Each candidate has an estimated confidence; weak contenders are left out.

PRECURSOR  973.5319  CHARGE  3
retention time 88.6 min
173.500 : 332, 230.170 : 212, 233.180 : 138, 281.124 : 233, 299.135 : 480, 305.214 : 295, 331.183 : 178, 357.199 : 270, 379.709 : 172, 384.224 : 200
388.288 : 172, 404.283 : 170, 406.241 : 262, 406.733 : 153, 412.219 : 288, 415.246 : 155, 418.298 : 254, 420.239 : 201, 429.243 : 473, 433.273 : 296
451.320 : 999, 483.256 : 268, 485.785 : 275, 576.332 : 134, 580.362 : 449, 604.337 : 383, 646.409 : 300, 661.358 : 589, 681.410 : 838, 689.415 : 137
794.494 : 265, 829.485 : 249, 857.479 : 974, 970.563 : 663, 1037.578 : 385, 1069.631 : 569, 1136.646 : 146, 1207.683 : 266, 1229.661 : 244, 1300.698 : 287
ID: (tmtpro)-QGNGPVLVC(cam)APSNIAVDQLTEK(tmtpro), 99%
Chemical formula: C114[13C]14H214N30[15N]4O40S
Precursor error: -3.1 ppm
Backbone bonds with an ion: 15 of 21
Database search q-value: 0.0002
From protein: Regulator of nonsense transcripts 1 (Upf1, A0A0U1RS25)
Location: 518-539
Protein's organism: Rattus norvegicus
Observed mass: 2917.574 Da
Stretches of unproven order: G2-N3, P5-V6, P11-I14, D17-Q18
Fragment ions: 281.124: int(PSN-H2O) | 299.135: int(PSN) | 305.214: tag ion | 412.219: int(PSNI) | 433.273: b(1)+ | 451.320: y(1)+ | 483.256: int(PSNIA) | 580.362: y(2)+ | 604.337: b(3)+ | 661.358: b(4)+ | 681.410: y(3)+ | 794.494: y(4)+ | 829.485: a(6)+ | 857.479: b(6)+ | 970.563: b(7)+ | 1037.578: y(6)+ | 1069.631: b(8)+ | 1136.646: y(7)+ | 1207.683: y(8)+ | 1229.661: b(9)+ | 1300.698: b(10)+

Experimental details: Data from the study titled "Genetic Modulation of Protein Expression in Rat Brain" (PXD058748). This one is from Rattus norvegicus. Conditions of this sample: material: whole brain. Enzymatic digestion was performed using trypsin. Acquisition details: instrument Orbitrap Fusion, fragmentation HCD.